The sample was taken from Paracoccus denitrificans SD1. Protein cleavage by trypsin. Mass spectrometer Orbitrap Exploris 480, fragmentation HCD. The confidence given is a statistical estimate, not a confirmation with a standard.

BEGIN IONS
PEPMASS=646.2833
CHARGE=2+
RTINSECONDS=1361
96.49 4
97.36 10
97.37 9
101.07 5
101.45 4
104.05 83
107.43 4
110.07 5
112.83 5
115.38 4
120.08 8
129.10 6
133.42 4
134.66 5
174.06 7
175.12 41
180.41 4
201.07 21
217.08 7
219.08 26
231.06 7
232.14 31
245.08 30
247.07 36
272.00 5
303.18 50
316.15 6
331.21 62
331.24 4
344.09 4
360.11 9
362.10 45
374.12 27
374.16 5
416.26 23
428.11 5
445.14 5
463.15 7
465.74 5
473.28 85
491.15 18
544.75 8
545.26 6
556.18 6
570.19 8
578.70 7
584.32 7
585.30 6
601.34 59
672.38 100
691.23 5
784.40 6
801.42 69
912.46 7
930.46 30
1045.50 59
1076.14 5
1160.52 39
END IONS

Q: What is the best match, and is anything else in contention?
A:
#1 MDDEEAQGLAGR (99%)

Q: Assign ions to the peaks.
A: Imm-Q at 101.07; Imm-M at 104.05; y1 at 175.12; int(DE-CO) at 217.08; a2 at 219.08; int(DD) at 231.06; y2 at 232.14; int(DE) at 245.08; b2 at 247.07; y3 at 303.18; b3-H2O at 344.09; int(DDE) at 360.11; b3 at 362.10; int(DEE) at 374.12; y4 at 416.26; a4 at 463.15; y9++ at 465.74; y5 at 473.28; b4 at 491.15; y6-NH3 at 584.32; y6 at 601.34; y7 at 672.38; b6 at 691.23; y8-NH3 at 784.40; y8 at 801.42; y9-H2O at 912.46; y9 at 930.46; y10 at 1045.50; y11 at 1160.52